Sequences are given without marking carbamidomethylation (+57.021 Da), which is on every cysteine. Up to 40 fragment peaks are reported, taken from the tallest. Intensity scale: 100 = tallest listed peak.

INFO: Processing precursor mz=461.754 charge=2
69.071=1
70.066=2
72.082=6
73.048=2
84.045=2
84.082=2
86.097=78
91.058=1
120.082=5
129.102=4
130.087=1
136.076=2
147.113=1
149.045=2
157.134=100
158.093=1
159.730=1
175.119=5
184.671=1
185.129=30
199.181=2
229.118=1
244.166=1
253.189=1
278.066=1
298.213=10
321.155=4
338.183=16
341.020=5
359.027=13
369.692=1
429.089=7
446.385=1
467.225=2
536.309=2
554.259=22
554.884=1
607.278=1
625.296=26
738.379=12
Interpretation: AILASEYR, probability 99%
PTMs: none | Formula: C41H67N11O13 | Calculated monoisotopic mass: 921.4920 Da | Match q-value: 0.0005 | Protein: Glutamine--fructose-6-phosphate aminotransferase [isomerizing] (glmS, O26060) | Residues: 316-323 | Protein's organism: Helicobacter pylori
What each peak is: 84.045 E-18 immonium, 86.097 L/I immonium, 136.076 Y immonium, 157.134 a2, 158.093 y1-17, 175.119 y1, 185.129 b2, 298.213 b3, 321.155 y2-17, 338.183 y2, 369.692 y6^2, 467.225 y3, 554.259 y4, 607.278 y5-18, 625.296 y5, 738.379 y6

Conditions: Experimental condition: organism: Helicobacter pylori. The enzyme used for digestion was trypsin.